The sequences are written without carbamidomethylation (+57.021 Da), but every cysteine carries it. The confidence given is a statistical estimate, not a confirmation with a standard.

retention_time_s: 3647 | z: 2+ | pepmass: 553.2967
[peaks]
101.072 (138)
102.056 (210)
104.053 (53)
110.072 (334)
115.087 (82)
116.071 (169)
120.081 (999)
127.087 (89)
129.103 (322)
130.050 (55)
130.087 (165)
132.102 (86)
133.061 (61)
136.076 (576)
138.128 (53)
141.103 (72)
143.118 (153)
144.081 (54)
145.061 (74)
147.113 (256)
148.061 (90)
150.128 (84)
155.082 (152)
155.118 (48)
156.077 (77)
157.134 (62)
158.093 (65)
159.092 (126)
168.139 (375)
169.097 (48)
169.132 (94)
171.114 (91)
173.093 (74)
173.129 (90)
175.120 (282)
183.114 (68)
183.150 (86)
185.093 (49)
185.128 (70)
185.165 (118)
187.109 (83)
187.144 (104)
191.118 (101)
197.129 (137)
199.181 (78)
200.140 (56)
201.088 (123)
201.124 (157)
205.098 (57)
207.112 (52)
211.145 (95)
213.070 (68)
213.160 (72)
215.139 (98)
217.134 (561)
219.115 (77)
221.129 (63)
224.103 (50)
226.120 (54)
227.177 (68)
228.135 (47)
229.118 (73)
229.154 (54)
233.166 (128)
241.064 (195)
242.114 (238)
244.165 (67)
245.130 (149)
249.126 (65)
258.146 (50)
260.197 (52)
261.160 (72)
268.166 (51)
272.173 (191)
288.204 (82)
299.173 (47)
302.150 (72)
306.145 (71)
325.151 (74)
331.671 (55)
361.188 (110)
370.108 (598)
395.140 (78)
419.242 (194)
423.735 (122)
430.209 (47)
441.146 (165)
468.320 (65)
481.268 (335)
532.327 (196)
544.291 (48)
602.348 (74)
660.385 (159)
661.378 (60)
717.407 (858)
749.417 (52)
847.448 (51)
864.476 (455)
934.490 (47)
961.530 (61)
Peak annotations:
116.071 y1 +P
272.173 y2 +R
419.242 y3 +F
532.327 y4 +I
660.385 y5 +Q
717.407 y6 +G
864.476 y7 +F
961.530 y8 +P
481.268 y8^2
145.061 b2 +SG
242.114 b3 +P
847.448 y7-17
224.103 b3-18
544.291 precursor-18^2
299.173 int(GQI)
302.150 int(GPF)
430.209 int(PFGQ)
101.072 imm. Q
120.081 imm. F
Proposed peptide: SGPFGQIFRP - 0.50; SGPFGQLFRP - 0.50
Neutral mass: 1104.579 Da

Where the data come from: Sampled organism(s): Homo sapiens. The study asks how oncogenic NRAS Q61 mutants are stabilised in melanoma and identifies CK1δ and the deubiquitinase USP46 as regulators. Tandem affinity purification coupled to mass spectrometry was used to find interactors of FLAG-S-tagged NRAS Q61R and USP46, compared with an empty vector control, in melanoma cells. Experimental condition: strain: SK-MEL-103; material: cells; treatment: bait: FLAG-S-NRAS Q61R; extract: tandem affinity purification (anti-FLAG then S-protein). The peptides come from proteins digested with trypsin. Mass spectrometer Q Exactive, fragmentation HCD.